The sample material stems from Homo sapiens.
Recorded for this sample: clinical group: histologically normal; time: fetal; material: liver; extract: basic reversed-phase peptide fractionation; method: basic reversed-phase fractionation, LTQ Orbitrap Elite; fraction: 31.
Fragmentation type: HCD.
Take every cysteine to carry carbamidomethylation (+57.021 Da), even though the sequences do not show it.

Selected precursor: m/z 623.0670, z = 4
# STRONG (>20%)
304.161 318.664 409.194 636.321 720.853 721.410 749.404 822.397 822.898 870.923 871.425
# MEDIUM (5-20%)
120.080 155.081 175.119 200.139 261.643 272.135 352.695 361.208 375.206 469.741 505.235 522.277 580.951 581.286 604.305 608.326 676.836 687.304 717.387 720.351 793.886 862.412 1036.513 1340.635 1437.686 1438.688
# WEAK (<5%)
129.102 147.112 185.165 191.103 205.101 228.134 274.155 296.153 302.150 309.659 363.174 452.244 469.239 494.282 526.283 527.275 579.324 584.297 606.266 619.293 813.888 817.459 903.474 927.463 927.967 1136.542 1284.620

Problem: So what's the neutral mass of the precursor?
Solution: 2488.239 Da, calculated as (m/z − 1.00728) × 4.

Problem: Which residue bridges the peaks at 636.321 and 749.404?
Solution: Gap: 113.083 | Match: leucine or isoleucine (L/I) | Residue mass: 113.084

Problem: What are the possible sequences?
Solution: RDHINLPGFSGQNPLRGPNDER, firm, 99%

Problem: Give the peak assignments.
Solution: b5²⁺ = 318.664; y16²⁺+i = 871.425; y2 = 304.161; y16²⁺ = 870.923; y15²⁺+i = 822.898; b3 = 409.194; b5 = 636.321; y15²⁺ = 822.397; a6 = 721.410; y13²⁺+i = 720.853; b6 = 749.404; y13²⁺ = 720.351; y1 = 175.119; y14²⁺ = 793.886; b6²⁺ = 375.206; b4 = 522.277; b4²⁺ = 261.643; int. PG = 155.081; y6 = 687.304; y12²⁺ = 676.836; y16-NH3²⁺ = 862.412; y8-H2O²⁺ = 469.741; immonium F = 120.080; b2 = 272.135; y16³⁺+i = 581.286; y16³⁺ = 580.951; y9-NH3 = 1036.513; a5 = 608.326; int. IN-CO = 200.139; y9²⁺ = 527.275; a4 = 494.282; int. PGF = 302.150; b5-NH3 = 619.293; y17²⁺+i = 927.967; b3²⁺ = 205.101; int. IN = 228.134; y10²⁺ = 584.297; y15-NH3²⁺ = 813.888; b8 = 903.474; b5-H2O²⁺ = 309.659; b8²⁺ = 452.244; y17²⁺ = 927.463

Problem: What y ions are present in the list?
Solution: y1, y2, y6, y9, y10, y12, y13, y14, y15, y16 and y17.

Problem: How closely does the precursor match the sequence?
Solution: The deviation from the calculated m/z of 623.0653 is +2.8 ppm.